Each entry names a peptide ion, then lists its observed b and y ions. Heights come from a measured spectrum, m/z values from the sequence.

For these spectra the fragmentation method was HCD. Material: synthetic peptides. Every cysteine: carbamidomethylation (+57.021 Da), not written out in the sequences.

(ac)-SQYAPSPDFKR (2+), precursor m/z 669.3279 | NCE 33
peak 175.119 8 (y1)
peak 258.108 25 (b2)
peak 303.214 2 (y2)
peak 331.685 3 (y5^2+)
peak 421.172 29 (b3)
peak 423.727 8 (y7^2+)
peak 450.282 14 (y3)
peak 459.246 4 (y8^2+)
peak 492.209 3 (b4)
peak 565.309 1 (y4)
peak 662.362 11 (y5)
peak 749.394 7 (y6)
peak 846.447 100 (y7)
peak 917.484 27 (y8)
peak 1080.547 11 (y9)

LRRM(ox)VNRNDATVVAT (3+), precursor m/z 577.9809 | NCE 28
peak 120.066 71 (y1)
peak 191.103 57 (y2)
peak 586.309 71 (b9^2+)
peak 721.886 86 (b12^2+)
peak 771.420 100 (b13^2+)
peak 806.939 57 (b14^2+)

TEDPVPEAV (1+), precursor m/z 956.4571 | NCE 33
peak 118.086 4 (y1)
peak 189.123 4 (y2)
peak 231.098 7 (b2)
peak 318.166 7 (y3)
peak 346.124 31 (b3)
peak 415.219 100 (y4)
peak 443.177 26 (b4)
peak 542.246 10 (b5)
peak 611.340 3 (y6)

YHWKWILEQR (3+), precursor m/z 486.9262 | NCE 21
peak 301.130 53 (b2)
peak 303.178 13 (y2)
peak 329.698 4 (y5^2+)
peak 401.195 8 (b5^2+)
peak 422.737 7 (y6^2+)
peak 432.220 25 (y3)
peak 457.737 34 (b6^2+)
peak 486.785 57 (y7^2+)
peak 514.279 8 (b7^2+)
peak 545.304 55 (y4)
peak 578.801 7 (b8^2+)
peak 579.825 100 (y8^2+)
peak 615.304 7 (b4)
peak 648.354 9 (y9^2+)
peak 658.388 13 (y5)
peak 801.383 3 (b5)
peak 844.468 12 (y6)

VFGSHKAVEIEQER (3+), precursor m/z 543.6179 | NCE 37
peak 175.119 34 (y1)
peak 247.144 14 (b2)
peak 304.166 9 (b3)
peak 364.198 3 (b7^2+)
peak 402.198 3 (y6^2+)
peak 432.220 33 (y3)
peak 528.257 2 (b5)
peak 551.299 9 (y9^2+)
peak 561.263 51 (y4)
peak 619.828 16 (y10^2+)
peak 656.352 5 (b6)
peak 663.346 6 (b12^2+)
peak 674.347 50 (y5)
peak 691.855 20 (y12^2+)
peak 727.389 9 (b7)
peak 765.389 22 (y13^2+)
peak 803.389 46 (y6)
peak 826.457 2 (b8)
peak 902.458 42 (y7)
peak 955.500 6 (b9)
peak 973.495 100 (y8)
peak 1101.590 41 (y9)

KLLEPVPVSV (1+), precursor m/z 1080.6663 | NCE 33
peak 205.118 7 (y2)
peak 242.186 4 (b2)
peak 304.187 3 (y3)
peak 355.270 10 (b3)
peak 401.239 100 (y4)
peak 484.313 35 (b4)
peak 500.308 4 (y5)
peak 581.366 14 (b5)
peak 597.361 25 (y6)
peak 680.434 86 (b6)
peak 726.403 3 (y7)
peak 777.487 4 (b7)
peak 876.555 14 (b8)
peak 963.587 5 (b9)

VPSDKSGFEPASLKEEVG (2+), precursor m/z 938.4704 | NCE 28
peak 175.108 5 (y2)
peak 197.128 13 (b2)
peak 284.160 5 (b3)
peak 399.187 13 (b4)
peak 527.282 15 (b5)
peak 561.288 32 (y5)
peak 601.788 5 (b12^2+)
peak 674.372 7 (y6)
peak 722.378 6 (b14^2+)
peak 761.404 11 (y7)
peak 786.899 40 (b15^2+)
peak 818.404 9 (b8)
peak 840.410 9 (y16^2+)
peak 851.420 100 (b16^2+)
peak 888.936 53 (y17^2+)
peak 900.954 63 (b17^2+)
peak 929.494 69 (y9)
peak 947.447 51 (b9)
peak 1058.536 8 (y10)
peak 1115.537 7 (b11)
peak 1202.569 8 (b12)
peak 1262.626 7 (y12)
peak 1315.653 22 (b13)
peak 1349.658 14 (y13)

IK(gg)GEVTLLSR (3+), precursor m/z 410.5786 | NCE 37
peak 175.119 33 (y1)
peak 262.151 42 (y2)
peak 356.229 6 (b2)
peak 375.235 100 (y3)
peak 413.251 3 (b3)
peak 488.319 55 (y4)
peak 542.293 12 (b4)
peak 589.367 21 (y5)
peak 641.362 7 (b5)
peak 688.435 1 (y6)
peak 742.409 2 (b6)

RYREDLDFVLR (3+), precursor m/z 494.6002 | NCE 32
peak 175.119 43 (y1)
peak 238.640 5 (b3^2+)
peak 288.203 12 (y2)
peak 303.161 4 (b4^2+)
peak 320.172 2 (b2)
peak 325.187 4 (y5^2+)
peak 360.675 100 (b5^2+)
peak 387.271 14 (y3)
peak 417.217 4 (b6^2+)
peak 439.243 2 (y7^2+)
peak 474.730 85 (b7^2+)
peak 476.273 2 (b3)
peak 534.340 53 (y4)
peak 548.265 34 (b8^2+)
peak 581.814 2 (y9^2+)
peak 597.799 37 (b9^2+)
peak 649.367 28 (y5)
peak 654.341 17 (b10^2+)
peak 663.346 18 (y10^2+)
peak 762.451 40 (y6)
peak 877.478 3 (y7)
peak 1006.520 2 (y8)

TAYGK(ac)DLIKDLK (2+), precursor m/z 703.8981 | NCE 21
peak 147.113 13 (y1)
peak 173.092 8 (b2)
peak 260.197 58 (y2)
peak 336.155 3 (b3)
peak 375.224 10 (y3)
peak 393.177 2 (b4)
peak 503.319 14 (y4)
peak 536.324 11 (y9^2+)
peak 563.282 3 (b5)
peak 574.303 9 (b10^2+)
peak 616.403 2 (y5)
peak 617.856 100 (y10^2+)
peak 653.374 7 (y11^2+)
peak 678.309 5 (b6)
peak 729.487 10 (y6)
peak 844.514 11 (y7)
peak 904.477 8 (b8)
peak 1014.619 5 (y8)
peak 1071.641 20 (y9)
peak 1147.599 68 (b10)
peak 1234.704 8 (y10)
peak 1260.683 23 (b11)

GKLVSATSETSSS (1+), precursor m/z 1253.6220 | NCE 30
peak 186.124 38 (b2)
peak 299.208 27 (b3)
peak 398.276 55 (b4)
peak 485.308 35 (b5)
peak 510.204 11 (y5)
peak 556.345 85 (b6)
peak 597.236 12 (y6)
peak 657.393 72 (b7)
peak 698.284 12 (y7)
peak 744.425 42 (b8)
peak 769.321 10 (y8)
peak 856.353 19 (y9)
peak 873.468 100 (b9)
peak 974.515 76 (b10)
peak 1061.547 46 (b11)
peak 1148.579 37 (b12)

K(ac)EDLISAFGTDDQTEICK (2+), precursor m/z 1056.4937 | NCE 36
peak 147.113 2 (y1)
peak 300.155 29 (b2)
peak 307.143 27 (y2)
peak 415.182 100 (b3)
peak 420.228 10 (y3)
peak 528.266 13 (b4)
peak 549.270 9 (y4)
peak 650.318 11 (y5)
peak 778.376 5 (y6)
peak 893.403 8 (y7)
peak 1008.430 5 (y8)
peak 1166.499 8 (y10)
peak 1313.568 8 (y11)
peak 1384.605 2 (y12)
peak 1471.637 7 (y13)

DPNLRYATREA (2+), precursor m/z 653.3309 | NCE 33
peak 547.283 2 (y5)
peak 595.817 100 (y10^2+)
peak 596.315 65 (b5)
peak 710.347 3 (y6)